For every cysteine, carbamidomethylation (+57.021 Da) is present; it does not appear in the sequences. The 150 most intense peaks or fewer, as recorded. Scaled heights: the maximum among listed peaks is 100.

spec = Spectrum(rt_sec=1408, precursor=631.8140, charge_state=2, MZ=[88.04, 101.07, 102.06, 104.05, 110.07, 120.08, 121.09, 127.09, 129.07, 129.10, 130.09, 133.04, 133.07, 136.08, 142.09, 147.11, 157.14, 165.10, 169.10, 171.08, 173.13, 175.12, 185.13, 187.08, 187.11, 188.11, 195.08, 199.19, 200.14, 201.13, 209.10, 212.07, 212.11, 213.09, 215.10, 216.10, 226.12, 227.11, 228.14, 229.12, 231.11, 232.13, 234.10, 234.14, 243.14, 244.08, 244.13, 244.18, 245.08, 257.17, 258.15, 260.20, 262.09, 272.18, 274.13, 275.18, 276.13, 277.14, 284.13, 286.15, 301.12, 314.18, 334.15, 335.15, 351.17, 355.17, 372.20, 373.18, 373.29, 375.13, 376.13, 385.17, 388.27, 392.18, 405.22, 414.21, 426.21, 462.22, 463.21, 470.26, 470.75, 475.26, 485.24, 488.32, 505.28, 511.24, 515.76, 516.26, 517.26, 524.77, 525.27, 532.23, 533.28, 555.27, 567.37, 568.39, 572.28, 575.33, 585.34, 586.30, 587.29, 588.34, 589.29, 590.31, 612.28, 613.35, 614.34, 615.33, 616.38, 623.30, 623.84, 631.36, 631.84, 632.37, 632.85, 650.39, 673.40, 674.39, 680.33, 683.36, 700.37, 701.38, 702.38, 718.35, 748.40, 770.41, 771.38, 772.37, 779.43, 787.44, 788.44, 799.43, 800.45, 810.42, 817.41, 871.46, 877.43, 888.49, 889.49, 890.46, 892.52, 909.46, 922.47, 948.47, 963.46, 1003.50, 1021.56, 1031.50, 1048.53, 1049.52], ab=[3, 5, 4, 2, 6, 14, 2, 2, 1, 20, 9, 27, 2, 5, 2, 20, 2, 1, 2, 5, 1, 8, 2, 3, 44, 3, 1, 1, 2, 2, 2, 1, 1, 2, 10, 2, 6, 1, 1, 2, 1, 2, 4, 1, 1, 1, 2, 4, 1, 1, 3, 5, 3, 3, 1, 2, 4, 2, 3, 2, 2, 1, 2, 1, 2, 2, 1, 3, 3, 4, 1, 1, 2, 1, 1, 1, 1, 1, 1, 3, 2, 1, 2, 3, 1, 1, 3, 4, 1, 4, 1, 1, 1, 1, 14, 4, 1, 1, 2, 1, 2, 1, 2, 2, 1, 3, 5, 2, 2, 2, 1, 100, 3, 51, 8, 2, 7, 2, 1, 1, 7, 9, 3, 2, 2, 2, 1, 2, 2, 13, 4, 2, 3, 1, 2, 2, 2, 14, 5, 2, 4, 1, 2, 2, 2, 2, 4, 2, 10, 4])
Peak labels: 187.11 a_2; 133.04 imm(C(cam)); 129.10 y_1-H2O; 147.11 y_1; 888.49 y_8; 787.44 y_7; 215.10 b_2; 1048.53 y_9; 130.09 y_1-NH3; 673.40 y_6; 260.20 y_2; 101.07 imm(Q); 889.49 y_8 M+1; 1049.52 y_9 M+1; 516.26 y_9-NH3^2; 788.44 y_7 M+1; 375.13 b_3; 524.77 y_9^2; 515.76 y_9-H2O^2; 488.32 y_4; 373.29 y_3; 88.04 a_1; 188.11 a_2 M+1; 871.46 y_8-NH3; 770.41 y_7-NH3; 1031.50 y_9-NH3; 623.30 parent-NH3^2; 301.12 internal GQD; 616.38 y_5; 525.27 y_9^2 M+1; 414.21 internal GQDL; 376.13 internal CTN
Match: DVCTNGQDLIK
Confidence: secure
Lower-ranked matches: n/a
PTMs: only the fixed ones; Matched intensity: 35%; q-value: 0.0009; Organism: Homo sapiens; Precursor neutral mass: 1261.613 Da; Peptide ends: one end was not made by the enzyme

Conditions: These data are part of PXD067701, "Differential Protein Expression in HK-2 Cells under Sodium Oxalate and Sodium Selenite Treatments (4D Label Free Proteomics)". Species sampled: Homo sapiens. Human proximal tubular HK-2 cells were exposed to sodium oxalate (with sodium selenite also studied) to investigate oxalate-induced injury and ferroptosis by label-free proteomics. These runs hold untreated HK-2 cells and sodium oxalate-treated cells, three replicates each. Proteolysis was carried out with trypsin. Mass spectrometer Q Exactive, fragmentation HCD.